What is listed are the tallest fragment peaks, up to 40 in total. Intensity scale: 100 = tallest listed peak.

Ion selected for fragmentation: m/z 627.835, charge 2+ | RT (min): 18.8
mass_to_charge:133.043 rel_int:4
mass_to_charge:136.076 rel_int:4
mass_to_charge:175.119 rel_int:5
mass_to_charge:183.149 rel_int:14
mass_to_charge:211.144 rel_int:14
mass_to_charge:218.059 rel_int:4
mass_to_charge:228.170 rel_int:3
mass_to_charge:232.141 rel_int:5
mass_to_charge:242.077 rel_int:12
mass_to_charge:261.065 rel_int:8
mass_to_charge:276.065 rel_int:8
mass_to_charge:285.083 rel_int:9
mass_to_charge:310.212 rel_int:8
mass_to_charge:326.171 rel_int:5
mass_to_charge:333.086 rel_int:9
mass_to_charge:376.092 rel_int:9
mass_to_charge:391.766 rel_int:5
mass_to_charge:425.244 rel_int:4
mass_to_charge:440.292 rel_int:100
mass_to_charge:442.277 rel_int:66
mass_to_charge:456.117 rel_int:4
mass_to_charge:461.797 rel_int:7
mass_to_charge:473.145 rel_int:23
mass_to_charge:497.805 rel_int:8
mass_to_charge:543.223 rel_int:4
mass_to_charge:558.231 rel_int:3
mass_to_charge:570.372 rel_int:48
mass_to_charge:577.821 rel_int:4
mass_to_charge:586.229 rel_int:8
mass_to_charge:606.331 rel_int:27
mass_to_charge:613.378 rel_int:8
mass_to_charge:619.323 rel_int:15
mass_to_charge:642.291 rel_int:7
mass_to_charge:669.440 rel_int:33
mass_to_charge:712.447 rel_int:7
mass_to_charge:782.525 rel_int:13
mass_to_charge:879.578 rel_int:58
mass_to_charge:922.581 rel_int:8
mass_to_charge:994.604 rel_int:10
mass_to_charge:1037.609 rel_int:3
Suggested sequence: GC[Carbamidomethyl]DPLVK[Carbamidomethyl]PVGR
Reliability: 40%
Measured neutral mass: 1253.655 Da
Peak annotations:
- immonium C(cam), 133.043
- y1, 175.119
- b2, 218.059
- y2, 232.141
- b3, 333.086
- y8^2, 461.797
- b5, 543.223
- y5, 613.378
- prec-17^2, 619.323
- b6, 642.291
- y6, 712.447
- y8, 922.581
- y9, 1037.609

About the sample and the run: The sample was obtained from Mus musculus. Experimental condition: strain: HEK293T (expression host); material: purified recombinant ADAMTSL2-Myc-6xHis protein. The protease used was trypsin. Fragmentation: HCD; instrument: Q Exactive.